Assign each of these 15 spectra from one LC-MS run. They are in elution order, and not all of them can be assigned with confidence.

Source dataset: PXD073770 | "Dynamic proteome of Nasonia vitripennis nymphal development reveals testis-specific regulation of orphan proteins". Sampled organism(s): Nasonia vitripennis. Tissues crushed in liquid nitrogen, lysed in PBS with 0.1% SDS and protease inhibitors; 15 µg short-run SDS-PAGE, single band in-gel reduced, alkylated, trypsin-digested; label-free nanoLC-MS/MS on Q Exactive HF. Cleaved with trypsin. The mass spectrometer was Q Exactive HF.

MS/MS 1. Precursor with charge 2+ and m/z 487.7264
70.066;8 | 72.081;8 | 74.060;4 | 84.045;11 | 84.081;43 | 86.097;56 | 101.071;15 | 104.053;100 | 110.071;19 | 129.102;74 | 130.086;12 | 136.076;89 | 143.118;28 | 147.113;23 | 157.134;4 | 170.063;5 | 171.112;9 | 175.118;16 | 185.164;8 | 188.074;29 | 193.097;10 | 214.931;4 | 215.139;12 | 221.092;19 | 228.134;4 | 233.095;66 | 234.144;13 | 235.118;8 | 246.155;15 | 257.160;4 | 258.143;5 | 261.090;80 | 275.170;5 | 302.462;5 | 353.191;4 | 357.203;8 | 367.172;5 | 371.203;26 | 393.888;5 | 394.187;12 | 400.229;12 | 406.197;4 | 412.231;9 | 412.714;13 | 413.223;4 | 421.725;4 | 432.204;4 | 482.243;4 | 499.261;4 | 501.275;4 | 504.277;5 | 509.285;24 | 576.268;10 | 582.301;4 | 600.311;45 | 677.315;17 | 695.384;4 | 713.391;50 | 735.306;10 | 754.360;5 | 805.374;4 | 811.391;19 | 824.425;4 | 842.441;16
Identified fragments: 147.113 -> y1 +K, 275.170 -> y2 +Q, 412.231 -> y3 +H, 509.285 -> y4 +P, 754.360 -> y6 +MN, 811.391 -> y7 +G, 406.197 -> y7^2, 221.092 -> b2 +YG, 129.102 -> y1-18, 130.086 -> y1-17, 257.160 -> y2-18, 258.143 -> y2-17, 193.097 -> a2, 70.066 -> imm(P), 84.045 -> imm(Q-17), 84.081 -> imm(K-17), 101.071 -> imm(Q), 104.053 -> imm(M), 110.071 -> imm(H), 136.076 -> imm(Y)
Suggested sequence: YGMNPHQK, 90%

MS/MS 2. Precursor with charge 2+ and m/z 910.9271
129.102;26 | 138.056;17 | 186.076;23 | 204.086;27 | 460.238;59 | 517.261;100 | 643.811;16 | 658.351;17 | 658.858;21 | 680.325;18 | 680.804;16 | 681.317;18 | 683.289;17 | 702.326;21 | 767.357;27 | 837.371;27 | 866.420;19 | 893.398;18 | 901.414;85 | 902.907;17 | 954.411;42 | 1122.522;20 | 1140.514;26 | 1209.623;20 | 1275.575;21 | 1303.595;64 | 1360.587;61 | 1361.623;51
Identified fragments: 460.238 -> y4, 517.261 -> y5 +G, 680.325 -> y6 +Y, 767.357 -> y7 +S, 866.420 -> y8 +V, 702.326 -> y12^2, 683.289 -> b6, 954.411 -> b8 +RD, 1140.514 -> b10 +VS, 1303.595 -> b11 +Y, 1360.587 -> b12 +G, 680.804 -> b12^2, 837.371 -> b15^2 +PSE, 129.102 -> y1-18, 1122.522 -> b10-18, 901.414 -> precursor-18^2
Suggested sequence: SSIEHERDVSYGPSEK with an M+1 precursor, 99%

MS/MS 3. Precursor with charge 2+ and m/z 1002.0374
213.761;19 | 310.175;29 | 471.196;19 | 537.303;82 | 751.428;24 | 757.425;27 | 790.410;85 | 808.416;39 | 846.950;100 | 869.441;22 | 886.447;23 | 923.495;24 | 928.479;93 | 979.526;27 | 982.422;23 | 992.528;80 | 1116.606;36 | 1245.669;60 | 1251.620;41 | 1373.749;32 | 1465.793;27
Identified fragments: 310.175 -> y2 +YK, 537.303 -> y4 +NL, 751.428 -> y6 +TI, 1116.606 -> y9 +HEV, 1245.669 -> y10 +E, 1373.749 -> y11 +K, 923.495 -> y16^2, 757.425 -> b8, 886.447 -> b9 +E, 1251.620 -> b12 +HEV, 1465.793 -> b14 +TI, 790.410 -> b15^2 +N, 846.950 -> b16^2 +L, 928.479 -> b17^2 +Y, 869.441 -> b9-17, 992.528 -> precursor-18^2
Suggested sequence: GVGGTEKKEHEVTINLYK with an M+1 precursor, 99%

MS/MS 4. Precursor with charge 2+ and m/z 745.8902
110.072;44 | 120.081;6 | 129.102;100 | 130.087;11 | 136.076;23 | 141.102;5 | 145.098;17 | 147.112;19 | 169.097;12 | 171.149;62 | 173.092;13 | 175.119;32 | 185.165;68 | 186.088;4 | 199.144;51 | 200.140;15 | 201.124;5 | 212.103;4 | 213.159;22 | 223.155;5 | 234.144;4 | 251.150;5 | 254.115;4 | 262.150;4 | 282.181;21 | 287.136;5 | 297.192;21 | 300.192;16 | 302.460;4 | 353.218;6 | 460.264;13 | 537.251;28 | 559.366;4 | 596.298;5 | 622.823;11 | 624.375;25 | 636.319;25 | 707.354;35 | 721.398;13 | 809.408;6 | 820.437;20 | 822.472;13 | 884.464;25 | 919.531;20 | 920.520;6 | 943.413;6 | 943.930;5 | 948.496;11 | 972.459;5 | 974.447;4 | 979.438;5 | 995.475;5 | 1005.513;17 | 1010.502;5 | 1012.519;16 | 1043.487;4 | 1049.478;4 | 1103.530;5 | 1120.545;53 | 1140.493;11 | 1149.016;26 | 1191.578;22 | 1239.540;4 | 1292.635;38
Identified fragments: 147.112 -> y1 +K, 234.144 -> y2 +S, 537.251 -> y5 +SSE, 636.319 -> y6 +V, 707.354 -> y7 +A, 820.437 -> y8 +L, 948.496 -> y9 +Q, 1005.513 -> y10 +G, 1120.545 -> y11 +N(+0.98), 1191.578 -> y12 +A, 596.298 -> y12^2, 1292.635 -> y13 +T, 199.144 -> b2 +VV, 300.192 -> b3 +T, 129.102 -> y1-18, 130.087 -> y1-17, 1103.530 -> y11-17, 282.181 -> b3-18, 353.218 -> b4-18, 171.149 -> a2, 145.098 -> TA-28 internal, 173.092 -> TA internal, 186.088 -> GQ internal, 201.124 -> VT internal
Suggested sequence: VVTAN(+0.98)GQLAVSSESK, 99%

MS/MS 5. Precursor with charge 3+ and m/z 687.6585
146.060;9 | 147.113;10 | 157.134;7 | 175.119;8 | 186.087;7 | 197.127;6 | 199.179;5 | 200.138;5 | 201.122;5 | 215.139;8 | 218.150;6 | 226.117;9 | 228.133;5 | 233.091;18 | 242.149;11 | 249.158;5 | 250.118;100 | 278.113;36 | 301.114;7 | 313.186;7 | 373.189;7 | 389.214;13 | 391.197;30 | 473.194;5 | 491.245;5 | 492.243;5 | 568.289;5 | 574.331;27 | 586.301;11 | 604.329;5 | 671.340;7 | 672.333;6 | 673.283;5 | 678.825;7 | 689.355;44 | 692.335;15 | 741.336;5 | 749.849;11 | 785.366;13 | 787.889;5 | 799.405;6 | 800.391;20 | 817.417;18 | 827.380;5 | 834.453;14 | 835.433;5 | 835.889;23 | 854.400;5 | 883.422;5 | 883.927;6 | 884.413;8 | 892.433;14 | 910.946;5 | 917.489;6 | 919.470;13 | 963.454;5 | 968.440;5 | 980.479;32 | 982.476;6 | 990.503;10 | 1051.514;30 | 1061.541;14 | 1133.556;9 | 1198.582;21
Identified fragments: 147.113 -> y1 +K, 218.150 -> y2 +A, 389.214 -> y4 +GN, 574.331 -> y6 +GK, 689.355 -> y7 +N(+0.98), 817.417 -> y8 +Q, 980.479 -> y9 +Y, 1051.514 -> y10 +A, 1198.582 -> y11 +F, 692.335 -> y13^2 +GQ, 749.849 -> y14^2 +D, 785.366 -> y15^2 +A, 835.889 -> y16^2 +T, 892.433 -> y17^2 +L, 278.113 -> b2 +NY, 391.197 -> b3 +L, 492.243 -> b4 +T, 200.138 -> y2-18, 201.122 -> y2-17, 672.333 -> y7-17, 800.391 -> y8-17, 963.454 -> y9-17, 741.336 -> y14-17^2, 827.380 -> y16-17^2, 883.422 -> y17-18^2, 883.927 -> y17-17^2, 373.189 -> b3-18, 250.118 -> a2, 186.087 -> GQ internal, 197.127 -> LT-18 internal, 215.139 -> LT internal, 301.114 -> DGQ internal
Suggested sequence: NYLTADGQFAYQN(+0.98)GKGNAK, 99%

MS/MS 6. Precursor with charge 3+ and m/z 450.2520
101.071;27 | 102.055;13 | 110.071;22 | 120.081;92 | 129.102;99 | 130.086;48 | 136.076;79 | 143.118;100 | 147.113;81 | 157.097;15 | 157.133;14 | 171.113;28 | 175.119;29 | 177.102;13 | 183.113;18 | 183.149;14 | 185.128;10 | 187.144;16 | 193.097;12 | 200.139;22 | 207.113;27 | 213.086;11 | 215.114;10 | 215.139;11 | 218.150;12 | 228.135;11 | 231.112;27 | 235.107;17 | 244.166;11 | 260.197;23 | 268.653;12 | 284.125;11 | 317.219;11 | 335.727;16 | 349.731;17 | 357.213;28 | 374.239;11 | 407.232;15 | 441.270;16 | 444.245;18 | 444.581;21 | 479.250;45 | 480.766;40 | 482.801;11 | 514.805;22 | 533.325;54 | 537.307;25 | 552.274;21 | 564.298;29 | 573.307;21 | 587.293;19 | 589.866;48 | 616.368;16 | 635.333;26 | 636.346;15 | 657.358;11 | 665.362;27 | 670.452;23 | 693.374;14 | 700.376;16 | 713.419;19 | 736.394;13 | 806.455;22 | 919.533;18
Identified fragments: 147.113 -> y1 +K, 218.150 -> y2 +A, 317.219 -> y3 +V, 616.368 -> y6 +DAI, 713.419 -> y7 +P, 357.213 -> y7^2, 564.298 -> b4, 635.333 -> b5 +A, 129.102 -> y1-18, 130.086 -> y1-17, 200.139 -> y2-18, 444.245 -> precursor-17^3, 284.125 -> APD internal, 120.081 -> imm(F), 444.581 -> precursor-17^3 13C
Suggested sequence: M(+15.99)RIFAPDAIVAK with an M+1 precursor, 99%

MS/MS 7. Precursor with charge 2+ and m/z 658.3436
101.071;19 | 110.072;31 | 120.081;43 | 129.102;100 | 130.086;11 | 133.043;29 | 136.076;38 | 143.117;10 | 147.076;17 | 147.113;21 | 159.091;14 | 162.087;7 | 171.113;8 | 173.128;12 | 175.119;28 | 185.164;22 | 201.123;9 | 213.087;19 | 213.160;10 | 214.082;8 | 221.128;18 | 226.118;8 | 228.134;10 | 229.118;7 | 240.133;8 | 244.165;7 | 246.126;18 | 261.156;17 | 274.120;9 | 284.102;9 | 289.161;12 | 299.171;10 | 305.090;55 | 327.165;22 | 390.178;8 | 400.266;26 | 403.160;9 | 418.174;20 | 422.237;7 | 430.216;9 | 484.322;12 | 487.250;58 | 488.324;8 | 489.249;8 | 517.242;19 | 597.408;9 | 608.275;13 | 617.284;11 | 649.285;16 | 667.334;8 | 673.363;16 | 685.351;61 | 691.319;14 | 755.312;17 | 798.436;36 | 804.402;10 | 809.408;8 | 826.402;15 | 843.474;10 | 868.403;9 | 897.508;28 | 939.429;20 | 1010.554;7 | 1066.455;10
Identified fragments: 147.113 -> y1 +K, 261.156 -> y2 +N, 487.250 -> y4 +PE, 685.351 -> y6 +PT, 798.436 -> y7 +L, 897.508 -> y8 +V, 305.090 -> b3 +SGC(+57.02), 418.174 -> b4 +I, 517.242 -> b5 +V, 129.102 -> y1-18, 130.086 -> y1-17, 667.334 -> y6-18, 390.178 -> a4, 489.249 -> a5, 133.043 -> imm(C(cam))
Suggested sequence: SGC(+57.02)IVLPTPENK with an M+1 precursor, 99%

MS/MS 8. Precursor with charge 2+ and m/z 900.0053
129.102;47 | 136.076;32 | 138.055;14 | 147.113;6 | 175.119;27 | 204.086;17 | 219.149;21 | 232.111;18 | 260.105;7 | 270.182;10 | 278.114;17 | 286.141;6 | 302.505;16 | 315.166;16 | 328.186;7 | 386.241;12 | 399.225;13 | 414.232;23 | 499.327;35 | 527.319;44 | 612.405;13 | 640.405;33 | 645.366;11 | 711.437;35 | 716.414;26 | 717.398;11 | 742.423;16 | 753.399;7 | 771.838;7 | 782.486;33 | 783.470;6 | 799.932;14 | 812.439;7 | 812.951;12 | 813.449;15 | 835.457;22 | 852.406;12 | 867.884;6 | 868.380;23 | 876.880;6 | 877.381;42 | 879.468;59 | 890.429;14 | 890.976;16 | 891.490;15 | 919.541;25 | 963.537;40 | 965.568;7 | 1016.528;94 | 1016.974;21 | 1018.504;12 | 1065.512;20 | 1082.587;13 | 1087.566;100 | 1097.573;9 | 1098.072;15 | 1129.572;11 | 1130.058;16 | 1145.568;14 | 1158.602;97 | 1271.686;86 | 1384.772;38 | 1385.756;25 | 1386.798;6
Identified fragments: 175.119 -> y1 +R, 645.366 -> y6, 716.414 -> y7 +A, 879.468 -> y8 +Y, 1016.528 -> y9 +H, 1087.566 -> y10 +A, 1158.602 -> y11 +A, 1271.686 -> y12 +L, 1384.772 -> y13 +I, 742.423 -> y14^2 +V, 799.932 -> y15^2 +D, 835.457 -> y16^2 +A, 315.166 -> b3 +KAD, 414.232 -> b4 +V, 527.319 -> b5 +I, 640.405 -> b6 +L, 711.437 -> b7 +A, 782.486 -> b8 +A, 919.541 -> b9 +H, 1082.587 -> b10 +Y, 812.439 -> b16^2, 386.241 -> a4, 499.327 -> a5, 612.405 -> a6, 890.976 -> precursor-17^2, 286.141 -> ADV internal, 328.186 -> DVI internal, 399.225 -> ADVI internal, 136.076 -> imm(Y)
Suggested sequence: KADVILAAHYASQAALR with an M+1 precursor, 99%

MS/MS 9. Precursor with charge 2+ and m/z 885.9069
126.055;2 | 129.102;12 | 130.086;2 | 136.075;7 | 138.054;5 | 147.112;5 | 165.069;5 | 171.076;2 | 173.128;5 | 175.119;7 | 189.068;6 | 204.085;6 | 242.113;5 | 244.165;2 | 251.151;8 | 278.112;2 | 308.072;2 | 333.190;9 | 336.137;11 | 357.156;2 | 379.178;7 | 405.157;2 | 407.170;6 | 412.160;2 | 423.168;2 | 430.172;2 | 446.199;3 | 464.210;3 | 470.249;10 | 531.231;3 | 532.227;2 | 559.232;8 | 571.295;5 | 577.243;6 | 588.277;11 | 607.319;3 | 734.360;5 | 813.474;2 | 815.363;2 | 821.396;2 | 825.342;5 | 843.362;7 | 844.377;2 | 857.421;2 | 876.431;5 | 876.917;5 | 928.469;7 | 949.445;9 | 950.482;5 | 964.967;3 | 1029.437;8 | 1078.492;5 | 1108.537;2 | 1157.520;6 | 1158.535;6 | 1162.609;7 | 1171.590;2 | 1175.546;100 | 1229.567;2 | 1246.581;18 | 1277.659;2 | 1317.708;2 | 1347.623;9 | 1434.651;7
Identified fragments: 147.112 -> y1 +K, 333.190 -> y2 +W, 470.249 -> y3 +H, 571.295 -> y4 +T, 734.360 -> y5 +Y, 949.445 -> y7 +SQ, 1078.492 -> y8 +E, 1175.546 -> y9 +P, 588.277 -> y9^2, 1246.581 -> y10 +A, 1347.623 -> y11 +T, 1434.651 -> y12 +S, 189.068 -> b2 +MG, 336.137 -> b3 +F, 423.168 -> b4 +S, 129.102 -> y1-18, 130.086 -> y1-17, 531.231 -> y8-17^2, 405.157 -> b4-18, 577.243 -> b6-18, 136.075 -> imm(Y)
Suggested sequence: MGFSTAPESQYTHWK with an M+1 precursor, 99%

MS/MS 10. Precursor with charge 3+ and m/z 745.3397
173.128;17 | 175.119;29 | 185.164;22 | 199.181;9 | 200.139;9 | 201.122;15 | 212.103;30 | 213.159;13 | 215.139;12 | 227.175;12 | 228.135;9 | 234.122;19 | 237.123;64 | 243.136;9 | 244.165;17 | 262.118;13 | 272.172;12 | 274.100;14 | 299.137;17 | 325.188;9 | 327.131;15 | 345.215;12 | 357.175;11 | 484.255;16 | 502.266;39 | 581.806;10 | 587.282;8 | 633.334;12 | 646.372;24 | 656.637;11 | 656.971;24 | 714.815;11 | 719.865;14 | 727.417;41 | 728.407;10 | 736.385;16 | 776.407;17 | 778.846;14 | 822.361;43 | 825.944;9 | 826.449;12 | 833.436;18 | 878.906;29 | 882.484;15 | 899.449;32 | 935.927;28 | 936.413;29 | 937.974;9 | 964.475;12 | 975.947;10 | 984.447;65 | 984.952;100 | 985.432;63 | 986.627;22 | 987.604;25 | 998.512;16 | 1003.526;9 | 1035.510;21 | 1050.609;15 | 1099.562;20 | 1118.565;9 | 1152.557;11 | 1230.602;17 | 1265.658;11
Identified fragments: 175.119 -> y1 +R, 714.815 -> y10^2, 778.846 -> y11^2 +Q, 822.361 -> y12^2 +S, 878.906 -> y13^2 +L, 935.927 -> y14^2 +N, 984.447 -> y15^2 +P, 656.637 -> y15^3, 975.947 -> y15-17^2, 237.123 -> a2, 325.188 -> PNL internal, 656.971 -> y15^3 13C, 984.952 -> y15^2 13C
Suggested sequence: TYPNLSQLSC(+57.02)NNWC(+57.02)YRR with an M+2 precursor, 75%; alternatively TYPN(+0.98)LSQLSC(+57.02)NNWC(+57.02)YRR with an M+1 precursor, 15%

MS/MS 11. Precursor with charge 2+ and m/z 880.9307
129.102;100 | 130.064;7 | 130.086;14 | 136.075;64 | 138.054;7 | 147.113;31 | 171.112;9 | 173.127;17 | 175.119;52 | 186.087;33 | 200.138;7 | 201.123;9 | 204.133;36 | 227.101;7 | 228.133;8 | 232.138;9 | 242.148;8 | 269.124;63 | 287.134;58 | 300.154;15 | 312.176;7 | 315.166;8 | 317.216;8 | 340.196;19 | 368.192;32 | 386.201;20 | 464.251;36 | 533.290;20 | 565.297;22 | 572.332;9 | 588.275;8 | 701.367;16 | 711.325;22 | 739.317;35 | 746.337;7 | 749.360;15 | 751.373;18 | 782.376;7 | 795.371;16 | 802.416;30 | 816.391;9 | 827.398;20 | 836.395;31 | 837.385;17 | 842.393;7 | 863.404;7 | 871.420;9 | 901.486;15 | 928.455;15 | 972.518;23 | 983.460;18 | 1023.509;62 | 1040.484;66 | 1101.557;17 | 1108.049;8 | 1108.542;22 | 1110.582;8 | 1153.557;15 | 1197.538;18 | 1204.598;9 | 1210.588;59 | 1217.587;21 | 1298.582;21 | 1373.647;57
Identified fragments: 147.113 -> y1 +K, 204.133 -> y2 +G, 317.216 -> y3 +L, 533.290 -> y5 +SE, 749.360 -> y7 +SE, 836.395 -> y8 +S, 983.460 -> y9 +F, 1040.484 -> y10 +G, 1153.557 -> y11 +L, 1210.588 -> y12 +G, 1373.647 -> y13 +Y, 186.087 -> b2 +AN, 287.134 -> b3 +T, 386.201 -> b4 +V, 129.102 -> y1-18, 130.086 -> y1-17, 269.124 -> b3-18, 368.192 -> b4-18, 588.275 -> b6-18, 871.420 -> precursor-17^2, 171.112 -> GL internal, 173.127 -> TV-28 internal, 201.123 -> TV internal, 228.133 -> GLG internal, 300.154 -> ELG internal, 315.166 -> NTV internal, 136.075 -> imm(Y)
Suggested sequence: ANTVYGLGFSSESELGK with an M+2 precursor, 99%

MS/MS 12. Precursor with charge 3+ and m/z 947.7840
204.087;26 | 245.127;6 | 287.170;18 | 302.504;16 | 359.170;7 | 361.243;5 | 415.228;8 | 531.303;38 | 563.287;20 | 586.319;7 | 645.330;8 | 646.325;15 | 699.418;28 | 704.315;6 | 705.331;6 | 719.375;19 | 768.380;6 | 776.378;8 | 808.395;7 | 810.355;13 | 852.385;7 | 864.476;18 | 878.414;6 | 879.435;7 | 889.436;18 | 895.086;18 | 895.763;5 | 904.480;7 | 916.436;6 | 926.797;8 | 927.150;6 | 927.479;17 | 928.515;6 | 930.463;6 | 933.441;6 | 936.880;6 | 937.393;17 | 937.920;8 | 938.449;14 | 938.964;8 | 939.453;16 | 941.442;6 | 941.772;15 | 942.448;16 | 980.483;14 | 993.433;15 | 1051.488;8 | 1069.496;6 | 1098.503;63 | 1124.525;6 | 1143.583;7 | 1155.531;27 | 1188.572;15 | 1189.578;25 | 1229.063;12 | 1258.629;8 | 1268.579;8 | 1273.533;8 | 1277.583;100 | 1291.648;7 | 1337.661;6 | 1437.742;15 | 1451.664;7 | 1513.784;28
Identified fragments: 531.303 -> y4, 646.325 -> y5 +D, 936.880 -> y15^2, 993.433 -> y16^2 +L, 1098.503 -> y18^2 +PL, 1229.063 -> y20^2 +FN, 1277.583 -> y21^2 +P, 287.170 -> b3 +TGK, 645.330 -> b6 +PFN, 1155.531 -> b20^2, 1268.579 -> y21-18^2, 941.442 -> precursor-18^3, 941.772 -> precursor-17^3, 359.170 -> PFN internal
Suggested sequence: TGKPFNPLLGETYEC(+57.02)DRTDDLGWR with an M+1 precursor, 90%

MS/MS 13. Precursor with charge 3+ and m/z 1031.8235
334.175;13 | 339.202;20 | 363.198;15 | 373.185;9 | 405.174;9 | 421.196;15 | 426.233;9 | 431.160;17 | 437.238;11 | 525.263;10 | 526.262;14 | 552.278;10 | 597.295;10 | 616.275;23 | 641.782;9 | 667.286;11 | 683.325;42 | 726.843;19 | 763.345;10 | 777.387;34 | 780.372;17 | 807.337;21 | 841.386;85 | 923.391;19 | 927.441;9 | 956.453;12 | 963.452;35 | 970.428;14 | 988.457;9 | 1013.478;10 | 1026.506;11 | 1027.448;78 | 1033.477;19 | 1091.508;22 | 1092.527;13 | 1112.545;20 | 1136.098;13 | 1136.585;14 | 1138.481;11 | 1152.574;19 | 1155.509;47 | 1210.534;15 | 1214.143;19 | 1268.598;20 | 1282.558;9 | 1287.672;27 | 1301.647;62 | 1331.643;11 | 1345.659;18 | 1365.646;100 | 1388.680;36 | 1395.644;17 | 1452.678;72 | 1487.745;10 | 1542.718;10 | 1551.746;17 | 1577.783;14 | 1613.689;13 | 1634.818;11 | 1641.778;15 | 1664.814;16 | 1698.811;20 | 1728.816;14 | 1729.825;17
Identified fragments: 363.198 -> y3 +TSR, 526.262 -> y4 +Y, 597.295 -> y5 +A, 841.386 -> y7 +PM(+15.99), 421.196 -> y7^2, 970.428 -> y8 +E, 1027.448 -> y9 +G, 1155.509 -> y10 +Q, 1268.598 -> y11 +I, 1365.646 -> y12 +P, 683.325 -> y12^2, 1452.678 -> y13 +S, 726.843 -> y13^2, 1551.746 -> y14 +V, 1698.811 -> y15 +F, 1282.558 -> b11, 641.782 -> b11^2, 1395.644 -> b12 +I, 1542.718 -> b13 +F, 1641.778 -> b14 +V, 1728.816 -> b15 +S, 777.387 -> y7-64, 963.452 -> y9-64, 1091.508 -> y10-64, 1138.481 -> y10-17, 1301.647 -> y12-64, 1388.680 -> y13-64, 1487.745 -> y14-64, 1634.818 -> y15-64, 763.345 -> b13-17^2, 334.175 -> FVS internal, 339.202 -> PIQ internal, 373.185 -> PFQ internal, 426.233 -> SPIQ internal, 431.160 -> GEPM(+15.99) internal, 525.263 -> PIQGE internal, 1729.825 -> b15 13C
Suggested sequence: GKPEGMPFQM(+31.99)FIFVSPIQGEPM(+15.99)AYTSR, 55%; alternatively GKPEGM(+31.99)PFQMFIFVSPIQGEPM(+15.99)AYTSR, 30%; alternatively another sequence or form, 15%

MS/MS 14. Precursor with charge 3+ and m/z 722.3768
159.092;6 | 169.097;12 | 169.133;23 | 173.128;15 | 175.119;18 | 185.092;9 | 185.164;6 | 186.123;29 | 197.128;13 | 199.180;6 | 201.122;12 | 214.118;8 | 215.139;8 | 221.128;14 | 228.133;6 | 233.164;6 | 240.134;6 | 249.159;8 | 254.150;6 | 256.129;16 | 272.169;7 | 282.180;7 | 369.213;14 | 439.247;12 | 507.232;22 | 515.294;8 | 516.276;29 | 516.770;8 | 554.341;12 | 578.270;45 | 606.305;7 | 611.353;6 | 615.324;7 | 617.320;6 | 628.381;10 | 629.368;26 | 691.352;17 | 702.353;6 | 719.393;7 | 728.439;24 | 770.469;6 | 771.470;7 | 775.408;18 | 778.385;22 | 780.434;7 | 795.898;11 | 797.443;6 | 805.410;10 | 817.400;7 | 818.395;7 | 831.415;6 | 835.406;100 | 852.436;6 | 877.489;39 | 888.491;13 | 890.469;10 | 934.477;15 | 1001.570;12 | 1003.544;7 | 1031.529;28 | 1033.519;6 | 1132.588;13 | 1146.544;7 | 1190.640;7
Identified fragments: 175.119 -> y1 +R, 507.232 -> y4 +SNM, 578.270 -> y5 +A, 691.352 -> y6 +L, 778.385 -> y7 +S, 835.406 -> y8 +G, 934.477 -> y9 +V, 1031.529 -> y10 +P, 1146.544 -> y11 +D, 185.092 -> b2 +SP, 256.129 -> b3 +A, 369.213 -> b4 +L, 516.276 -> b5 +F, 629.368 -> b6 +L, 728.439 -> b7 +V, 1132.588 -> b11, 817.400 -> y8-18, 611.353 -> b6-18, 228.133 -> a3, 169.097 -> PA internal, 169.133 -> PV-28 internal, 173.128 -> SL-28 internal, 197.128 -> PV internal, 201.122 -> SL internal, 254.150 -> PVG internal, 282.180 -> PAL internal
Suggested sequence: SPALFLVSTTDPVGSLASNMR with an M+2 precursor, 99%

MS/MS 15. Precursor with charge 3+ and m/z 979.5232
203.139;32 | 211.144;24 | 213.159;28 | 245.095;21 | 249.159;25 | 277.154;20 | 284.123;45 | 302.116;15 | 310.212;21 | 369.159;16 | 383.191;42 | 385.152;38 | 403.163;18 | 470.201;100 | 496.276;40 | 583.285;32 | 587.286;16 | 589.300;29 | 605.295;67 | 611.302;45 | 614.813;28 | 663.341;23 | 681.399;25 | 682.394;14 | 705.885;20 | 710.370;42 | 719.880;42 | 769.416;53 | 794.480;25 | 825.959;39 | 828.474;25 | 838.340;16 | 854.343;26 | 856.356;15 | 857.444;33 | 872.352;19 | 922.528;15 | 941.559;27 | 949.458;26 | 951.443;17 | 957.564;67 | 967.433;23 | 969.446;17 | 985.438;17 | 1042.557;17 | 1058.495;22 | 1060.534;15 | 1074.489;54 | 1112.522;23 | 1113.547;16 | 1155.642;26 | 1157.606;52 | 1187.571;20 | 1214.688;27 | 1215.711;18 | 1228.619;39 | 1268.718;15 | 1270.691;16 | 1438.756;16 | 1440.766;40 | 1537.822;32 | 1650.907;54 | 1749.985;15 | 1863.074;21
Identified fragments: 203.139 -> y2 +LA, 605.295 -> y6, 1074.489 -> y10, 1187.571 -> y11 +L, 213.159 -> b2 +LV, 310.212 -> b3 +P, 496.276 -> b5 +AD, 922.528 -> b9, 1440.766 -> b13, 1537.822 -> b14 +P, 769.416 -> b14^2, 1650.907 -> b15 +I, 825.959 -> b15^2, 1749.985 -> b16 +V, 1863.074 -> b17 +L, 587.286 -> y6-18, 284.123 -> PAD internal, 302.116 -> PM(+15.99)G internal, 383.191 -> VPAD internal, 403.163 -> PM(+15.99)GT internal, 470.201 -> PAWD internal, 611.302 -> PADVLD internal
Suggested sequence: LVPADVLDVFKQDPIVLPAWDPM(+15.99)GTLA, 85%; alternatively another sequence or form, 15%